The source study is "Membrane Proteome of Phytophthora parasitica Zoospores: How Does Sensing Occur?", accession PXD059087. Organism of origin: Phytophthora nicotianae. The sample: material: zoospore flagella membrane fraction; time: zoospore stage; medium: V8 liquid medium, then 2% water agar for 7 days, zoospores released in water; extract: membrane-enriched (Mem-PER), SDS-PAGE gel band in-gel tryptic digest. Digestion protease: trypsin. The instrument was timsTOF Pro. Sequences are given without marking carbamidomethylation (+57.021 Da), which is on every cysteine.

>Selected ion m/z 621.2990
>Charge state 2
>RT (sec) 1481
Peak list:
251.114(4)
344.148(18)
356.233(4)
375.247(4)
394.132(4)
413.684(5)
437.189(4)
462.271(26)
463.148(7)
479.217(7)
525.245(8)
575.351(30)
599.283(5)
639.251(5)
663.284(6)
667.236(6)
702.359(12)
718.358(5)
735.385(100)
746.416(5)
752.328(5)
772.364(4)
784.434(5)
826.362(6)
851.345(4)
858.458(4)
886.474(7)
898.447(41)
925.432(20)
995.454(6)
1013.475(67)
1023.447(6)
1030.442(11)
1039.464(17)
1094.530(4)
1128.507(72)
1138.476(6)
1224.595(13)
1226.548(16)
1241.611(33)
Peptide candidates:
1. IDDYCLSLSR 99%
Modified residues: only the fixed ones; Calculated mass: 1240.5758 Da; Precursor mass error: +6.2 ppm; Residues whose order the peaks leave open: S7-R10
Annotated peaks: 462.27 y(4), 575.35 y(5) +L, 735.39 y(6) +C, 898.45 y(7) +Y, 1013.48 y(8) +D, 1128.51 y(9) +D, 344.15 b(3) +IDD, 667.24 b(5) +YC, 718.36 y(6)-NH3, 995.45 y(8)-H2O, 639.25 a(5), 437.19 internal YCL